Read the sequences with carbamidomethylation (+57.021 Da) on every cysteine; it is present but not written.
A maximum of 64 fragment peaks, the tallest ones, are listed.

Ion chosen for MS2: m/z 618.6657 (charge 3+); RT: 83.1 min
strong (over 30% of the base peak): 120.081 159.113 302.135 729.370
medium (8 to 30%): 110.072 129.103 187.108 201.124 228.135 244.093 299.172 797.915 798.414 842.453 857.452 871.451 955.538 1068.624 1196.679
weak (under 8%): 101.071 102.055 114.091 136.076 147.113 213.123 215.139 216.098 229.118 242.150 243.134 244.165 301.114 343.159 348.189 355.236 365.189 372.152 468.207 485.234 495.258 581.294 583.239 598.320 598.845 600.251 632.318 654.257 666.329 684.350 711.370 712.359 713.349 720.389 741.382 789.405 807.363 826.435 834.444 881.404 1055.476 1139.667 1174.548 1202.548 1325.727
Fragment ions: 147.113 y1 +K; 348.189 y3 +NS; 495.258 y4 +F; 632.318 y5 +H; 729.370 y6 +P; 365.189 y6(2+); 842.453 y7 +L; 955.538 y8 +L; 1068.624 y9 +L; 1139.667 y10 +A; 1196.679 y11 +G; 598.845 y11(2+); 1325.727 y12 +E; 720.389 y13(2+) +N; 834.444 y15(2+) +DI; 187.108 b2 +SV; 302.135 b3 +D; 129.103 y1-H2O; 159.113 a2; 201.124 int(DI-CO); 216.098 int(NE-CO); 228.135 int(IN); 229.118 int(DI); 242.150 int(GAL); 244.093 int(NE); 301.114 int(NEG); 355.236 int(GALL); 372.152 int(NEGA); 102.055 imm E; 110.072 imm H; 120.081 imm F
First choice: SVDINEGALLLPHFNSK, 99%
Mods: none
Precursor mass error: +3.7 ppm
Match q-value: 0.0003
Cleavage: one end was not made by the enzyme
Residues the ladder does not order: S1-V2, N15-S16

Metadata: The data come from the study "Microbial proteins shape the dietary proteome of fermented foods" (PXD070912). Conditions of this sample: material: tempeh; extract: SDS lysate, S-Trap tryptic peptides. Digestion enzyme: trypsin. Tandem mass spectra were obtained on Orbitrap Exploris 480 by means of HCD fragmentation.